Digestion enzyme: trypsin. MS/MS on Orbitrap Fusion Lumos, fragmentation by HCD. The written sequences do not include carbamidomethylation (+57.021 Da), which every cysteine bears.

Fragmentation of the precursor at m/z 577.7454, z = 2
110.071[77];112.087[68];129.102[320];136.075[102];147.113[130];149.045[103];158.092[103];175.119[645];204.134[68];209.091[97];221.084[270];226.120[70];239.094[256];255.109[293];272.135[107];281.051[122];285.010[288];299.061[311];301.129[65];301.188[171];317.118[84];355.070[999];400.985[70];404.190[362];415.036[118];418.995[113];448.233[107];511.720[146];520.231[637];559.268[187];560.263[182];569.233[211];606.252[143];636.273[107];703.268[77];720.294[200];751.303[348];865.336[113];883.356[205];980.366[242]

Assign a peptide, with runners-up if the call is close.
1) DRYNSDNDR - near certain, 99%

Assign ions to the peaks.
imm R-NH3 (112.087); imm Y (136.075); y1-NH3 (158.092); y1 (175.119); b2-NH3 (255.109); b2 (272.135); y3 (404.190); y8-NH3++ (511.720); y8++ (520.231); prec-NH3++ (569.233); y5 (606.252); b5 (636.273); y6-NH3 (703.268); y6 (720.294); b6 (751.303); b7 (865.336); y7 (883.356); b8 (980.366)

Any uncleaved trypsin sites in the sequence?
Missed after R2; count 1.